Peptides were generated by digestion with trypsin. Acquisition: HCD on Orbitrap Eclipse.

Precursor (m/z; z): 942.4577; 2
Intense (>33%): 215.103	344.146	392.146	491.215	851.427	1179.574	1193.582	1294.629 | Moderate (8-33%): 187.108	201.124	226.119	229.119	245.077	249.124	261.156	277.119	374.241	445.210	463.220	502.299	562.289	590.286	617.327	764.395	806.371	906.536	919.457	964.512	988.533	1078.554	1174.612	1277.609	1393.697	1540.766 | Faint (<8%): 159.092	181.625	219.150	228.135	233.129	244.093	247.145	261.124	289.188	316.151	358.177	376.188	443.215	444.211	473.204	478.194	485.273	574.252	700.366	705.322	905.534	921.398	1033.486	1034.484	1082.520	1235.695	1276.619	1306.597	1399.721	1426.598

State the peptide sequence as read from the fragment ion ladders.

Precursor neutral mass is 1882.901 Da (m/z 942.4577, charge state 2+).

y ions read from the C-terminal end; the starting point is water plus a proton (19.018):
y2 261.156: +242.138 = a gap, perhaps E + L/I, or K + N
y3 374.241: +113.085 = L/I
y4 502.299: +128.058 = Q
y5 617.327: +115.028 = D
y6 764.395: +147.068 = F
y7 851.427: +87.032 = S
y8 964.512: +113.085 = L/I
y9 1078.554: +114.042 = N
y10 1193.582: +115.028 = D
y11 1294.629: +101.047 = T
y12 1393.697: +99.068 = V
y13 1540.766: +147.069 = F
The gap from the last y ion to the whole peptide (MH+) is 343.14, which corresponds to a gap, left open

Series: b; read from: N-terminus; start: a proton (1.007):
b2 215.103: +214.096 = a gap, perhaps D + V
b3 344.146: +129.043 = E
b4 491.215: +147.069 = F
b5 590.286: +99.071 = V
b? 1033.486: +443.200 = a gap, left open

These steps get as far as {214.096}EFVTDNLSFDQL{242.138}, leaving the gaps open. Mass does not tell L from I, so L stands for either.

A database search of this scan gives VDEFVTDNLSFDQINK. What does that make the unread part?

- VD: calculated 214.095, observed 214.096
- NK: calculated 242.138, observed 242.138
Peptide mass: 1882.895 Da (calculated).

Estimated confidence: 0.99
Matched peaks: a2 187.108, internal VT 201.124, b2 215.103, internal FV-CO 219.150, internal NL 228.135, internal DQ 244.093, internal DE 245.077, internal FV 247.145, internal EF-CO 249.124, y2 261.156, internal EF 277.119, a3 316.151, b3 344.146, internal EFV-H2O 358.177, y3 374.241, internal EFV 376.188, internal DEF 392.146, internal TDNL 444.211, a4 463.220, b4-H2O 473.204, internal SFDQ 478.194, y4-NH3 485.273, b4 491.215, y4 502.299, a5 562.289, b5 590.286, y5 617.327, y6 764.395, y7 851.427, y8 964.512, b9 1033.486, b9 M+1 1034.484, y9 1078.554, y10 1193.582, y11-H2O 1276.619, y11-NH3 1277.609, y11 1294.629, y12 1393.697, y13 1540.766
Looks chimeric with: VEMFFKDDANNDPQWSEEQLIAAK, 3+, precursor 942.44. Ions: b2 229.119, y3 289.188, y9 988.533, y10 1174.612, y12 1399.721, b12 1426.598